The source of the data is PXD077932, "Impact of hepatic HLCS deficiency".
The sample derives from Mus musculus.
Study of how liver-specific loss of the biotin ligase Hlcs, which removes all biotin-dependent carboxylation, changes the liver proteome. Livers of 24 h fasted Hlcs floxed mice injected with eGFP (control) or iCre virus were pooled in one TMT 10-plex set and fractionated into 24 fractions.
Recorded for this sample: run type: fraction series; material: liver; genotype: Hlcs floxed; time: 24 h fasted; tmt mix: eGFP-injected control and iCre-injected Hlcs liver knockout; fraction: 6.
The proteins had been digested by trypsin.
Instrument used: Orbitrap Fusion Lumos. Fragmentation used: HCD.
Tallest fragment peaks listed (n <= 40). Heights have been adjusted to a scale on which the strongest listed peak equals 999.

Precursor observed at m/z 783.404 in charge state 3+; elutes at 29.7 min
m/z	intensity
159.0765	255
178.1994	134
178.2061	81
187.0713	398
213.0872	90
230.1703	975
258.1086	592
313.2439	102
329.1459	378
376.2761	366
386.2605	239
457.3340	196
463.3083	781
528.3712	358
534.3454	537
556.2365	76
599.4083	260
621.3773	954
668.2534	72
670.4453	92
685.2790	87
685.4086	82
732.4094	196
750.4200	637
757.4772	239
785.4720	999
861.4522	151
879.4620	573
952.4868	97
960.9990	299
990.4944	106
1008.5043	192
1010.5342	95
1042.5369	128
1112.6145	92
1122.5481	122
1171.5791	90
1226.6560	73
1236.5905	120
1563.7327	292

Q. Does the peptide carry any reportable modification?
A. Yes; a TMT 6/10/11-plex tag on K6 and a TMT 6/10/11-plex tag on K18.

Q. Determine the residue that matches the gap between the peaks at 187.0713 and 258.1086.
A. Subtraction gives 71.0373, which matches the residue mass of alanine (A) (71.0371).

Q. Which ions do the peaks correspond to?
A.
376.2761	y1
463.3083	y2
534.3454	y3
621.3773	y4
750.4200	y5
879.4620	y6
1008.5043	y7
1122.5481	y8
1236.5905	y9
1563.7327	y12
960.9990	y13^2+
1010.5342	y14^2+
187.0713	b2
258.1086	b3
329.1459	b4
785.4720	b6
1112.6145	b9
1226.6560	b10
732.4094	y5-18
861.4522	y6-18
990.4944	y7-18
952.4868	y13-17^2+
159.0765	a2
757.4772	a6
457.3340	int VK[TMT6plex]
528.3712	int AVK[TMT6plex]
556.2365	int PTENN
599.4083	int AAVK[TMT6plex]
685.2790	int PTENNE
685.4086	int K[TMT6plex]PTE
230.1703	cleaved tag

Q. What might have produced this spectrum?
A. DAAAVK[TMT6plex]PTENNEEESASK[TMT6plex], secure, 99%